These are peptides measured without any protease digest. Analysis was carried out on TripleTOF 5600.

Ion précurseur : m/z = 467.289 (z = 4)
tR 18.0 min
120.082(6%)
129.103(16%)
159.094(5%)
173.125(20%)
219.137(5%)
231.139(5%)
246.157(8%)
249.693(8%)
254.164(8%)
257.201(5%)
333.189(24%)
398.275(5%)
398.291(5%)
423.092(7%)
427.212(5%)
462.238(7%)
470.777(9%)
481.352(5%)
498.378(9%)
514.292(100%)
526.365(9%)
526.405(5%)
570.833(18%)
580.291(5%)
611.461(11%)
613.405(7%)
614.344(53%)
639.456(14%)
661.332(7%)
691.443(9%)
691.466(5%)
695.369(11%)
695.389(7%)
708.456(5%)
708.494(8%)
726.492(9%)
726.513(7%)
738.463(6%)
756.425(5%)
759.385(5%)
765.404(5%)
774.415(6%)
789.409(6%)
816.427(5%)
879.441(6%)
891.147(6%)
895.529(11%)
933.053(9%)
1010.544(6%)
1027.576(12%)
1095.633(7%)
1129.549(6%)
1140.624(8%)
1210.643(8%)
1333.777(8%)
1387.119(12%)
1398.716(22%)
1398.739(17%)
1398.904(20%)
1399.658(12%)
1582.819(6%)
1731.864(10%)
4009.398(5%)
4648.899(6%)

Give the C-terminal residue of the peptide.
Residue: serine (S).

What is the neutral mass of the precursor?
1865.127 Da = 4 × (m/z − 1.00728).

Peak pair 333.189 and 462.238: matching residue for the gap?
The step is 129.049; glutamate (E) has residue mass 129.043 and matches it.

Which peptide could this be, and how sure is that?
KIKGVISIPRLQAEARS (confidence 99%)

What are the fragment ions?
y3 333.189 | y4 462.238 | a5 498.378 | y9(2+) 514.292 | b5 526.365 | y10(2+) 570.833 | a6 611.461 | y11(2+) 614.344 | b6 639.456 | y6 661.332 | internal-PRLQAE 695.389 | b7-H2O 708.494 | b7 726.492 | y7 774.415 | y9-NH3 1010.544 | y9 1027.576 | y11-NH3 1210.643